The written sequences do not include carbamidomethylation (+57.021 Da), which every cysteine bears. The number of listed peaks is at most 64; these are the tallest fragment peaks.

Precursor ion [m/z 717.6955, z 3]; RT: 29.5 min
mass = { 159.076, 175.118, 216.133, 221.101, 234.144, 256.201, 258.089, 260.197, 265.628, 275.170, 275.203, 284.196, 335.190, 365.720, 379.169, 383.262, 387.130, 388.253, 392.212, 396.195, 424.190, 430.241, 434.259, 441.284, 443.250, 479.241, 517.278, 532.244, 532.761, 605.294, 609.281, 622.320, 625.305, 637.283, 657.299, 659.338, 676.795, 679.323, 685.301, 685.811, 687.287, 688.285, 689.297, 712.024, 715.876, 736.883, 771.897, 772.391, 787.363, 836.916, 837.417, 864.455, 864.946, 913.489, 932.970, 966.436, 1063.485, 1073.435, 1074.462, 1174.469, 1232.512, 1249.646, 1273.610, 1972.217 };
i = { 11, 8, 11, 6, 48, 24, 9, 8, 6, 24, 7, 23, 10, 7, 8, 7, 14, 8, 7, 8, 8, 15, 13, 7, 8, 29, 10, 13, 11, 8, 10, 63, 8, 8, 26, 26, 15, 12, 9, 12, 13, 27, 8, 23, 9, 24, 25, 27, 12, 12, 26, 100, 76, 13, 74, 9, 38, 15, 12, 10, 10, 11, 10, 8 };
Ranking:
1. SAQHGQLRPLPGETAESSASK (confidence 99%)
PTMs: none; Error: -3.2 ppm; Share of listed intensity explained: 49%; Bond coverage: 12 of 20; Protein: TLN (MEDL_3174, A0A8S3Q0V7); Location: 964-984; Organism: Mytilus edulis; Order taken from the database: S1-A2, G5-Q6, L7-R8, P9-L10, G12-T14, S18-A19, S20-K21
Ion assignments: [(234.144, "y2"), (392.212, "y4"), (479.241, "y5"), (679.323, "y7"), (966.436, "y10"), (1063.485, "y11"), (532.244, "y11^2"), (1273.610, "y13"), (771.897, "y15^2"), (864.455, "y17^2"), (932.970, "y18^2"), (622.320, "y18^3"), (159.076, "b2"), (424.190, "b4"), (609.281, "b6"), (736.883, "b14^2"), (772.391, "b15^2"), (836.916, "b16^2"), (216.133, "y2-18"), (396.195, "a4"), (712.024, "parent-17^3")]

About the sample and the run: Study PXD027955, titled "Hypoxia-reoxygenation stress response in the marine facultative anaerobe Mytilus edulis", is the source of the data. Species of origin: Mytilus edulis. Sample details: material: digestive gland mitochondria; extract: phosphoprotein enrichment; treatment: normoxic control. The proteins were cleaved with trypsin. Acquisition instrument: Q Exactive.